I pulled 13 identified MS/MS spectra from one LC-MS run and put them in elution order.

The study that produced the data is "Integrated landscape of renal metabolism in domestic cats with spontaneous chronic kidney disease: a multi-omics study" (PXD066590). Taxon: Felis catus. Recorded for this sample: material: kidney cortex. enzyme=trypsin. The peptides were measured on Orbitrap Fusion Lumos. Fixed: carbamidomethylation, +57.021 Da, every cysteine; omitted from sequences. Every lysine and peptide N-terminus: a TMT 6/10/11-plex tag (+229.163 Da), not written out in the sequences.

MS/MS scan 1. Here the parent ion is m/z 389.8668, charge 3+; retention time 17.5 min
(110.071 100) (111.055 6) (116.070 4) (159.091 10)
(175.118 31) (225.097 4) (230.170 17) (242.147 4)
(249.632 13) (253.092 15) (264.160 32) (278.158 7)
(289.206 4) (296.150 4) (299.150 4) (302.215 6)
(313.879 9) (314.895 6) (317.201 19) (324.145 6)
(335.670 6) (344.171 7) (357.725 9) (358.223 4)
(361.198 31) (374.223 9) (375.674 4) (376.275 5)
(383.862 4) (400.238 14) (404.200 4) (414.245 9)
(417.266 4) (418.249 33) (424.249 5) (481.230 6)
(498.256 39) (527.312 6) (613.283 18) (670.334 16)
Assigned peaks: 175.118 y1 +R, 361.198 y2 +W, 498.256 y3 +H, 249.632 y3²⁺, 613.283 y4 +D, 375.674 y5²⁺ +H, 317.201 b1 +S, 418.249 b2 +T, 278.158 b3²⁺ +H, 670.334 b4 +D, 335.670 b4²⁺, 404.200 b5²⁺ +H, 344.171 y2-NH3, 481.230 y3-NH3, 400.238 b2-H2O, 289.206 a1, 527.312 a3, 383.862 parent-H2O³⁺, 225.097 internal HD-CO, 253.092 internal HD, 296.150 internal HW-CO, 324.145 internal HW, 110.071 immonium H, 159.091 immonium W, 230.170 tag ion
Likeliest peptide: STHDHWR (confidence 99%)
Calculated monoisotopic mass: 1166.5784 Da | Cleavages seen: 6 of 6 | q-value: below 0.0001 | Organism: Felis catus | Neutral mass: 1166.579 Da

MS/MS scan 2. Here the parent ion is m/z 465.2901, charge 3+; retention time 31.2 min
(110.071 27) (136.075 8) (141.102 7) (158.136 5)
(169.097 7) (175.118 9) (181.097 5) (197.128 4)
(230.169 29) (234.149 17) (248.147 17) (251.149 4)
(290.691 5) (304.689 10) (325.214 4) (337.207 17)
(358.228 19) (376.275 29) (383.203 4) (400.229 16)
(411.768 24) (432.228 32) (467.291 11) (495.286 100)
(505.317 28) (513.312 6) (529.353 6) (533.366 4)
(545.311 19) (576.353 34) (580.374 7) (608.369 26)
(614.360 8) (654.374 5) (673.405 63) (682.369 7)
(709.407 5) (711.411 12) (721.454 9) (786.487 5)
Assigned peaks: 376.275 y1 +K, 505.317 y2 +E, 576.353 y3 +A, 673.405 y4 +P, 337.207 y4²⁺, 786.487 y5 +L, 358.228 b1 +Q, 495.286 b2 +H, 248.147 b2²⁺, 608.369 b3 +I, 304.689 b3²⁺, 721.454 b4 +L, 467.291 a2, 580.374 a3, 141.102 internal PA-CO, 169.097 internal PA, 251.149 internal HI, 110.071 immonium H, 230.169 tag ion
Likeliest peptide: QHILPAEK (confidence 99%)
Calculated monoisotopic mass: 1392.8495 Da | Cleavages seen: 7 of 7 | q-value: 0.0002 | Organism: Felis catus | Neutral mass: 1392.848 Da

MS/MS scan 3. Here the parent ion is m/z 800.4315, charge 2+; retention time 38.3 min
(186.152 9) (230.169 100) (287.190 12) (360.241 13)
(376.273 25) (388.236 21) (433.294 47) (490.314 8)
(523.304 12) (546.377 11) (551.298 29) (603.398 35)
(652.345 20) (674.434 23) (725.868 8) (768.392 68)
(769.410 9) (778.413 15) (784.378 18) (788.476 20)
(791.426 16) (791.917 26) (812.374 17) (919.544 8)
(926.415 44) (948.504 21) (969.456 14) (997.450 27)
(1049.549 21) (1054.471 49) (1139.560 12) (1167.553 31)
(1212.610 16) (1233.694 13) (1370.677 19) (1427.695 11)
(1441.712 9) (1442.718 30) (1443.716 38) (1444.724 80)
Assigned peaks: 376.273 y1 +K, 433.294 y2 +G, 546.377 y3 +I, 603.398 y4 +G, 674.434 y5 +A, 788.476 y6 +N, 948.504 y7 +C, 1049.549 y8 +T, 1212.610 y9 +Y, 287.190 b1 +G, 388.236 b2 +T, 551.298 b3 +Y, 652.345 b4 +T, 812.374 b5 +C, 926.415 b6 +N, 997.450 b7 +A, 1054.471 b8 +G, 1167.553 b9 +I, 360.241 a2, 523.304 a3, 784.378 a5, 969.456 a7, 1139.560 a9, 791.426 parent-H2O²⁺, 791.917 parent-NH3²⁺, 230.169 tag ion
Likeliest peptide: GTYTCNAGIGK (confidence 99%)
Calculated monoisotopic mass: 1598.8492 Da | Cleavages seen: 10 of 10 | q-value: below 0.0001 | Organism: Felis catus | Neutral mass: 1598.848 Da

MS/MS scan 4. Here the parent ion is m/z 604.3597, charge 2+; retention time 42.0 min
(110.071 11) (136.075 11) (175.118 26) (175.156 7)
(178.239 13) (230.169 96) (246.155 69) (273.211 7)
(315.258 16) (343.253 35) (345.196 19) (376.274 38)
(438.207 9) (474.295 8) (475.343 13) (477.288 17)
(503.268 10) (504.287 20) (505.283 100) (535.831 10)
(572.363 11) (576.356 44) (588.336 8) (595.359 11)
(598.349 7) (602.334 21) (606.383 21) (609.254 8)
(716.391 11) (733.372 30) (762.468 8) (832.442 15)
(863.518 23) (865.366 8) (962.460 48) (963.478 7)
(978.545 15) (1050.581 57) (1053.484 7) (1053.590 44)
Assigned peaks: 376.274 y1 +K, 475.343 y2 +V, 606.383 y3 +M, 762.468 y5 +GV, 863.518 y6 +T, 345.196 b1 +D, 503.268 b3 +TG, 602.334 b4 +V, 733.372 b5 +M, 832.442 b6 +V, 230.169 tag ion
Likeliest peptide: DTGVMVK (confidence 99%)
Calculated monoisotopic mass: 1206.7048 Da | Cleavages seen: 6 of 6 | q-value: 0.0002 | Organism: Felis catus | Neutral mass: 1206.705 Da

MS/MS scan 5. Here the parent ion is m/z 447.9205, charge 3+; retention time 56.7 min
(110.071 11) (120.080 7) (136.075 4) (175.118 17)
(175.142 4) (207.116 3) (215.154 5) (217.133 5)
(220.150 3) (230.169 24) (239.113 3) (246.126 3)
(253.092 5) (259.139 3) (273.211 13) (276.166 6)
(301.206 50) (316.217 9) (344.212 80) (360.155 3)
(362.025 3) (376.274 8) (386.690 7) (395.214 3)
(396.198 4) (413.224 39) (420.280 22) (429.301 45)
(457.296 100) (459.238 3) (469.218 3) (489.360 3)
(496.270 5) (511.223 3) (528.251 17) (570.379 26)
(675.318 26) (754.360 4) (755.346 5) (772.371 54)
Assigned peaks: 175.118 y1 +R, 276.166 y2 +T, 413.224 y3 +H, 207.116 y3²⁺, 528.251 y4 +D, 675.318 y5 +F, 772.371 y6 +P, 386.690 y6²⁺, 344.212 b1 +N, 457.296 b2 +I, 570.379 b3 +L, 259.139 y2-NH3, 395.214 y3-H2O, 396.198 y3-NH3, 511.223 y4-NH3, 754.360 y6-H2O, 755.346 y6-NH3, 316.217 a1, 429.301 a2, 239.113 internal HT, 253.092 internal DH, 360.155 internal PFD, 110.071 immonium H, 120.080 immonium F, 230.169 tag ion
Likeliest peptide: NILPFDHTR (confidence 99%)
Calculated monoisotopic mass: 1340.7404 Da | Cleavages seen: 8 of 8 | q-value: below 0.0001 | Neutral mass: 1340.740 Da

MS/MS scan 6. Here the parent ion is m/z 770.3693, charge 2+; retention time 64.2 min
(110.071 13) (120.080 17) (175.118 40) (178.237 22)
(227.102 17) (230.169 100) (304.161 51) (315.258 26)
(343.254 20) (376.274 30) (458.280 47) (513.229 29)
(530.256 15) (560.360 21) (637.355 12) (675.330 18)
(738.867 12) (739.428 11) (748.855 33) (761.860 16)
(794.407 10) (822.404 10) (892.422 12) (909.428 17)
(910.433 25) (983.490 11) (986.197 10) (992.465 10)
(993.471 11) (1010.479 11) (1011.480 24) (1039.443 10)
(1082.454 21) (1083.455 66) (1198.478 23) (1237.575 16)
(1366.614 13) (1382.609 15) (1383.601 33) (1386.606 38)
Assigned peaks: 175.118 y1 +R, 304.161 y2 +E, 530.256 y4 +PE, 1082.454 y9, 343.254 b1 +L, 458.280 b2 +D, 675.330 b4 +GC, 822.404 b5 +F, 909.428 b6 +S, 1010.479 b7 +T, 992.465 b7-H2O, 315.258 a1, 794.407 a5, 761.860 parent-NH3²⁺, 120.080 immonium F, 230.169 tag ion, 993.471 b7-H2O iso1
Likeliest peptide: LDGCFSTPEER (confidence 99%)
Calculated monoisotopic mass: 1538.7238 Da | Cleavages seen: 8 of 10 | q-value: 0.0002 | Organism: Felis catus | Neutral mass: 1538.724 Da

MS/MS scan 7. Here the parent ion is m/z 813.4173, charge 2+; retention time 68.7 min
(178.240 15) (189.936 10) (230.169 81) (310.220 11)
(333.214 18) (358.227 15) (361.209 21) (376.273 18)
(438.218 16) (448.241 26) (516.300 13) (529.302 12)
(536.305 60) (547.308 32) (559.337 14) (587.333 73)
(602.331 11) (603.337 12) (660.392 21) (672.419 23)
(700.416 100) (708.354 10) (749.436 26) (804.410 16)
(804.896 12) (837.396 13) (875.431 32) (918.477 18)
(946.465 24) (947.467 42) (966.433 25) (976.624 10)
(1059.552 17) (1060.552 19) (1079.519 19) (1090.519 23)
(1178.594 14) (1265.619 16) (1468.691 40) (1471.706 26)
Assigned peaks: 376.273 y1 +K, 536.305 y2 +C, 708.354 y4 +GD, 837.396 y5 +E, 966.433 y6 +E, 1079.519 y7 +I, 1178.594 y8 +V, 1265.619 y9 +S, 361.209 b1 +M, 448.241 b2 +S, 547.308 b3 +V, 660.392 b4 +I, 918.477 b6 +EE, 1090.519 b8 +GD, 529.302 b3-H2O, 333.214 a1, 804.410 parent-H2O²⁺, 804.896 parent-NH3²⁺, 230.169 tag ion
Likeliest peptide: MSVIEEGDCK (confidence 99%)
Calculated monoisotopic mass: 1624.8206 Da | Cleavages seen: 8 of 9 | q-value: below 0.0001 | Organism: Felis catus | Neutral mass: 1624.820 Da

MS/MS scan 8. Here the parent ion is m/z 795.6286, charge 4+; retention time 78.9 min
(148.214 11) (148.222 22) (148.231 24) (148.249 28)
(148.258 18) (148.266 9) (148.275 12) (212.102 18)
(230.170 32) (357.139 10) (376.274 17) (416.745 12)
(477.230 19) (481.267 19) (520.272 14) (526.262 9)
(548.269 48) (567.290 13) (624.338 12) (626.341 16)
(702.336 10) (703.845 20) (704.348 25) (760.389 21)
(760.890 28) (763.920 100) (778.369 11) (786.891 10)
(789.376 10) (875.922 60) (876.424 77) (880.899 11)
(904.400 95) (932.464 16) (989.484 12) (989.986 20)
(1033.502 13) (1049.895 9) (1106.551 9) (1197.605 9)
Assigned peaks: 376.274 y1 +K, 416.745 y5²⁺, 481.267 y6²⁺ +E, 567.290 y8²⁺ +GD, 703.845 y10²⁺ +CI, 760.389 y11²⁺ +L, 875.922 y13²⁺ +CA, 932.464 y14²⁺ +L, 989.484 y15²⁺ +N, 477.230 b2 +SC, 548.269 b3 +A, 702.336 b5 +PG, 789.376 b6 +S, 904.400 b7 +D, 520.272 a3, 212.102 internal PN, 357.139 internal PGSD, 526.262 internal PNSNL, 230.170 tag ion, 704.348 y10²⁺ iso1, 760.890 y11²⁺ iso1, 876.424 y13²⁺ iso1, 989.986 y15²⁺ iso1
Likeliest peptide: SCAPGSDPNSNLCALCIGDERGENK (confidence 99%)
Calculated monoisotopic mass: 3178.4847 Da | Cleavages seen: 14 of 24 | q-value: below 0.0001 | Organism: Felis catus | Neutral mass: 3178.485 Da

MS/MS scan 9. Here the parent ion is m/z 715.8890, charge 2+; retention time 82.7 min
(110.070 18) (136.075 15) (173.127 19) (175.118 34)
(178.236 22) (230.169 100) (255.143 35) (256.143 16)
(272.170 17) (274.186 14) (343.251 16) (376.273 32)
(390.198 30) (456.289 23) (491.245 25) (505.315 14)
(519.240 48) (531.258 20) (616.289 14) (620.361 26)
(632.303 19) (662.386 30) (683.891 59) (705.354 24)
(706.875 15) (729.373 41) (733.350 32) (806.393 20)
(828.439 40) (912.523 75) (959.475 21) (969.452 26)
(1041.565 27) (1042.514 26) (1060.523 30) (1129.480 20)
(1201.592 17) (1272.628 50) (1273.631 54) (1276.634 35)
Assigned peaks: 175.118 y1 +R, 272.170 y2 +P, 912.523 y8, 1041.565 y9 +E, 390.198 b1 +C, 519.240 b2 +E, 616.289 b3 +P, 729.373 b4 +I, 828.439 b5 +V, 959.475 b6 +M, 1060.523 b7 +T, 255.143 y2-NH3, 1042.514 b7-H2O, 491.245 a2, 706.875 parent-H2O²⁺, 230.169 tag ion
Likeliest peptide: CEPIVMTVPR (confidence 99%)
Calculated monoisotopic mass: 1429.7624 Da | Cleavages seen: 9 of 9 | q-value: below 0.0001 | Organism: Felis catus | Neutral mass: 1429.763 Da

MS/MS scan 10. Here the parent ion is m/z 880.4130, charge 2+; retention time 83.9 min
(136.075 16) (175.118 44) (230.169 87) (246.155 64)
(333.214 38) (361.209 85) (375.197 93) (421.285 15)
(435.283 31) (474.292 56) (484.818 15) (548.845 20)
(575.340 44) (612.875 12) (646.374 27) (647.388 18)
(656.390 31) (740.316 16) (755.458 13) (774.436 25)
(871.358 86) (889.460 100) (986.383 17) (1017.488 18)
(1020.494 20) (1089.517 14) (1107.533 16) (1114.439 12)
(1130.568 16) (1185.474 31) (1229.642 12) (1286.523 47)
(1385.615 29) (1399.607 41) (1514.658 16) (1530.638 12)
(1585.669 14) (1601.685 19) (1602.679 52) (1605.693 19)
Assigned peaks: 175.118 y1 +R, 246.155 y2 +A, 375.197 y3 +E, 740.316 y6 +SYD, 871.358 y7 +M, 986.383 y8 +D, 1114.439 y9 +Q, 1185.474 y10 +A, 1286.523 y11 +T, 1399.607 y12 +L, 361.209 b1 +M, 474.292 b2 +L, 575.340 b3 +T, 646.374 b4 +A, 774.436 b5 +Q, 889.460 b6 +D, 1020.494 b7 +M, 1107.533 b8 +S, 1385.615 b10 +YD, 1514.658 b11 +E, 1089.517 b8-H2O, 333.214 a1, 136.075 immonium Y, 230.169 tag ion
Likeliest peptide: MLTAQDMSYDEAR (confidence 99%)
Calculated monoisotopic mass: 1758.8120 Da | Cleavages seen: 11 of 12 | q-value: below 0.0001 | Organism: Felis catus | Neutral mass: 1758.811 Da

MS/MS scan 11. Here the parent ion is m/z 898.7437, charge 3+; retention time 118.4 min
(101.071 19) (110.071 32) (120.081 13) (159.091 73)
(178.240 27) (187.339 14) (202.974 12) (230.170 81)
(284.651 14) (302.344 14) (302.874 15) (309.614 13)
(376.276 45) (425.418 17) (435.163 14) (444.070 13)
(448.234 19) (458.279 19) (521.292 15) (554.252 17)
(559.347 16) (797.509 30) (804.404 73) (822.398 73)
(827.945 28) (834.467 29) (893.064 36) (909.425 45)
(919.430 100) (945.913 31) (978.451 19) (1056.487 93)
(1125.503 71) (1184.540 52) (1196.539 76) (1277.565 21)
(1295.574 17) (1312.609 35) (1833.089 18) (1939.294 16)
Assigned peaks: 448.234 y3 +LCR, 804.404 y6 +VQE, 919.430 y7 +D, 1056.487 y8 +H, 1184.540 y9 +Q, 1312.609 y10 +Q, 521.292 b3 +SFG, 822.398 b5 +WD, 909.425 b6 +S, 1125.503 b8 +SE, 1196.539 b9 +A, 945.913 b14²⁺, 1295.574 y10-NH3, 978.451 b7-H2O, 893.064 parent-NH3³⁺, 101.071 immonium Q, 110.071 immonium H, 120.081 immonium F, 159.091 immonium W, 230.170 tag ion
Likeliest peptide: SFGWDSSEAWQQHDVQELCR (confidence 99%)
Calculated monoisotopic mass: 2693.2132 Da | Cleavages seen: 11 of 19 | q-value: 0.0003 | Organism: Felis catus | Neutral mass: 2693.209 Da

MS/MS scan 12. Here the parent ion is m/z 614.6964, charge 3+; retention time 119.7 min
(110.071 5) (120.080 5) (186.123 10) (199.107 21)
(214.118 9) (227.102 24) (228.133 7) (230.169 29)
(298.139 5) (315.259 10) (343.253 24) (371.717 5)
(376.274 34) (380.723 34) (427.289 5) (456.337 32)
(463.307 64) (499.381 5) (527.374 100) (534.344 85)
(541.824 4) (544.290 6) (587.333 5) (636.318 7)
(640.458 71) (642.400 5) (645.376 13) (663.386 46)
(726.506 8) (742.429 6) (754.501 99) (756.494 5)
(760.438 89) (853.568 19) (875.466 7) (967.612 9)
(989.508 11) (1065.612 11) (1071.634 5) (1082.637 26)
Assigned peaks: 376.274 y1 +K, 463.307 y2 +S, 534.344 y3 +A, 663.386 y4 +E, 760.438 y5 +P, 380.723 y5²⁺, 875.466 y6 +D, 989.508 y7 +N, 343.253 b1 +I, 456.337 b2 +I, 527.374 b3 +A, 640.458 b4 +I, 754.501 b5 +N, 853.568 b6 +V, 967.612 b7 +N, 1082.637 b8 +D, 645.376 y4-H2O, 742.429 y5-H2O, 371.717 y5-H2O²⁺, 1065.612 b8-NH3, 315.259 a1, 499.381 a3, 726.506 a5, 186.123 internal NV-CO, 199.107 internal PE-CO, 214.118 internal NV, 227.102 internal PE, 228.133 internal IN, 298.139 internal PEA, 230.169 tag ion
Likeliest peptide: IIAINVNDPEASK (confidence 99%)
Calculated monoisotopic mass: 1841.0664 Da | Cleavages seen: 12 of 12 | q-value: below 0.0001 | Organism: Felis catus | Neutral mass: 1841.067 Da

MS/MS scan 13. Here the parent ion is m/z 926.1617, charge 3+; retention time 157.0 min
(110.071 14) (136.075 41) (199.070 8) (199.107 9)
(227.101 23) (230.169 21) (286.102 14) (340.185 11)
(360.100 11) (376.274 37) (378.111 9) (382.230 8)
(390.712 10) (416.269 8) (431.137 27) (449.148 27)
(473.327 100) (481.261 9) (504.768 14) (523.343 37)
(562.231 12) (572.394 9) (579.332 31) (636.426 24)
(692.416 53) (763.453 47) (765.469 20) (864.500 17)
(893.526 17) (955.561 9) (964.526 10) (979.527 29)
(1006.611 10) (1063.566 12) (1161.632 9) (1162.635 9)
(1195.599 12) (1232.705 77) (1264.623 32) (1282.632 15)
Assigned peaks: 376.274 y1 +K, 523.343 y2 +F, 636.426 y3 +L, 765.469 y4 +E, 893.526 y5 +Q, 1006.611 y6 +I, 1232.705 y8 +PE, 416.269 b2 +SV, 579.332 b3 +Y, 692.416 b4 +I, 763.453 b5 +A, 864.500 b6 +T, 979.527 b7 +D, 1195.599 b9 +SE, 1282.632 b10 +S, 1264.623 b10-H2O, 199.107 internal PE-CO, 227.101 internal PE, 340.185 internal PEI, 136.075 immonium Y, 230.169 tag ion
Likeliest peptide: SVYIATDSESYVPEIQELFK (confidence 99%)
Calculated monoisotopic mass: 2775.4624 Da | Cleavages seen: 15 of 19 | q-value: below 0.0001 | Organism: Felis catus | Neutral mass: 2775.463 Da